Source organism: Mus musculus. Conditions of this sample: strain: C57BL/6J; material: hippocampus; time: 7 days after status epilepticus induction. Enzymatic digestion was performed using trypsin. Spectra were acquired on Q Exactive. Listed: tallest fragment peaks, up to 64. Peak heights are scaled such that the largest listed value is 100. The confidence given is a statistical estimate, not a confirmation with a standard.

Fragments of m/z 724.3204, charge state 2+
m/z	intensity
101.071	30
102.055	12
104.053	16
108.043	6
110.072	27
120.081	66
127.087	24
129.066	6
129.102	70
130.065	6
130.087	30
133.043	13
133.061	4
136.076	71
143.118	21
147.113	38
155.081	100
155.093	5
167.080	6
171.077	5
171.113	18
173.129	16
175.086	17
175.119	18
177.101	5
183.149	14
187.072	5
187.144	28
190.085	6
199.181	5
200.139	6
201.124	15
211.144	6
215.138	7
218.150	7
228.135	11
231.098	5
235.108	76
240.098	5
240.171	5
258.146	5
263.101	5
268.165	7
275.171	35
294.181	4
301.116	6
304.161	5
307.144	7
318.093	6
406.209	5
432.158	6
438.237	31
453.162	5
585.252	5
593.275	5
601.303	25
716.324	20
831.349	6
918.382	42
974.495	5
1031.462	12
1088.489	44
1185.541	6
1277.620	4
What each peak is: internal GA-CO = 101.071, Imm-F = 120.081, internal PG-CO = 127.087, internal GA = 129.066, y1-H2O = 129.102, y1-NH3 = 130.087, Imm-Y = 136.076, internal GL-CO = 143.118, y1 = 147.113, internal PG = 155.081, internal GL = 171.113, y2-H2O = 200.139, y2-NH3 = 201.124, y2 = 218.150, a2 = 235.108, y3-NH3 = 258.146, b2 = 263.101, internal PGL = 268.165, y3 = 275.171, internal SDD = 318.093, y4 = 438.237, internal PGLSDD = 585.252, y11(2+) = 593.275, y5 = 601.303, y6 = 716.324, y7 = 831.349, y8 = 918.382, y9 = 1031.462, y10 = 1088.489, y11 = 1185.541
Best hit: DFPGLSDDYYGAK
Certainty: 0.99
Modifications: none | Formula: C66H90N14O23 | Calculated mass: 1446.6303 Da | Precursor mass error: -2.8 ppm | Intensity explained: 74% | Bonds covered: 11 of 12 | Protein: Disks large homolog 3 (Dlg3, P70175) | Organism: Mus musculus